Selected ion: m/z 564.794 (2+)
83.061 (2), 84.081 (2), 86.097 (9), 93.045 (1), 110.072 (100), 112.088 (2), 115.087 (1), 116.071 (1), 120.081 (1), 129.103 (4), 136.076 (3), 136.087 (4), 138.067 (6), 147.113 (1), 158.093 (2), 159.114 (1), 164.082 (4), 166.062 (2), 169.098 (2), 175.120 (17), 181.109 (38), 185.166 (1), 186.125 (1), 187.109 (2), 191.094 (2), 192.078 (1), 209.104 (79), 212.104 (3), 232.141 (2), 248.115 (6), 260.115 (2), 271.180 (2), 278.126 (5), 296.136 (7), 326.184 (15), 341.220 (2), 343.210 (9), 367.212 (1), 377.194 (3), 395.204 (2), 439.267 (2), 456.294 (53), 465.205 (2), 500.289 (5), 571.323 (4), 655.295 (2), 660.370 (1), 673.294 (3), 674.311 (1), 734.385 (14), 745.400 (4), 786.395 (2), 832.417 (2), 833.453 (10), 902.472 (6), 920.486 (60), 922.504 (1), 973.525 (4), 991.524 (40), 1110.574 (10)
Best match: HASVYDLPAR, probability 99%
Modified residues: none
Formula: C50H77N15O15
Bonds covered: 8 of 9
Protein: Phosphoglycerate kinase (pgk, A0ABY3ZB14)
Observed mass: 1127.573 Da
Residues the ladder does not order: P8-A9
Ion assignments:
83.061 2 n/a
84.081 2 n/a
86.097 9 Imm-L/I
93.045 1 n/a
110.072 100 Imm-H
112.088 2 Imm-R-NH3
115.087 1 n/a
116.071 1 n/a
120.081 1 n/a
129.103 4 n/a
136.076 3 Imm-Y
136.087 4 n/a
138.067 6 n/a
147.113 1 n/a
158.093 2 y1-NH3
159.114 1 internal SV-CO
164.082 4 n/a
166.062 2 n/a
169.098 2 internal PA
175.120 17 y1
181.109 38 a2
185.166 1 n/a
186.125 1 n/a
187.109 2 internal SV
191.094 2 b2-H2O
192.078 1 n/a
209.104 79 b2
212.104 3 n/a
232.141 2 n/a
248.115 6 n/a
260.115 2 n/a
271.180 2 n/a
278.126 5 b3-H2O
296.136 7 b3
326.184 15 y3-NH3
341.220 2 n/a
343.210 9 y3
367.212 1 a4
377.194 3 b4-H2O
395.204 2 b4
439.267 2 y4-NH3
456.294 53 y4
465.205 2 n/a
500.289 5 n/a
571.323 4 y5
655.295 2 n/a
660.370 1 n/a
673.294 3 b6
674.311 1 n/a
734.385 14 y6
745.400 4 n/a
786.395 2 n/a
832.417 2 n/a
833.453 10 y7
902.472 6 y8-H2O
920.486 60 y8
922.504 1 n/a
973.525 4 n/a
991.524 40 y9
1110.574 10 n/a

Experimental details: The sample was sourced from Streptomyces rimosus subsp. rimosus. The sample: material: cells. Digested with trypsin. Instrument: Q Exactive HF. The software merged each recognised isotope cluster into one peak at charge 1.